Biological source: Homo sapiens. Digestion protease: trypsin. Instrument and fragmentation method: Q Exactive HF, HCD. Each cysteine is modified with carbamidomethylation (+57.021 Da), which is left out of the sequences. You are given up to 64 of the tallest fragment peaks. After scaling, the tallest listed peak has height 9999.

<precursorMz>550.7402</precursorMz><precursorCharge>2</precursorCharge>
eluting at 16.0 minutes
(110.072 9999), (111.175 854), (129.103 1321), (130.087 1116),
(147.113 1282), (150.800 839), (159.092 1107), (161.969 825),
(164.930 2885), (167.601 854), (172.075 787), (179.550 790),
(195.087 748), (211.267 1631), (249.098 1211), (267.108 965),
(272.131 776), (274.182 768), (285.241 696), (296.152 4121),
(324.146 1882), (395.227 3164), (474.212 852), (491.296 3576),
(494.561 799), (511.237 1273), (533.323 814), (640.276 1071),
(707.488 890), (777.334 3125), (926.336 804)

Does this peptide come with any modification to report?
No reportable modification.

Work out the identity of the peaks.
147.113: y(1)+
511.237: y(4)+
640.276: y(5)+
777.334: y(6)+
324.146: b(2)+
129.103: y(1)-H2O+
130.087: y(1)-NH3+
296.152: a(2)+
249.098: int(HE-H2O)
267.108: int(HE)
110.072: imm(H)
159.092: imm(W)

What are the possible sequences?
HWHEGCFK
Estimated confidence: 98%

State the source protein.
Four and a half LIM domains protein 5 (FHL5, Q5TD97), residues 61 to 68.

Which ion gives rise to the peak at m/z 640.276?
At m/z 640.276 the ion is y(5)+, which denotes the last 5 residues (EGCFK), charge 1+.

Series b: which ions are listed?
b2.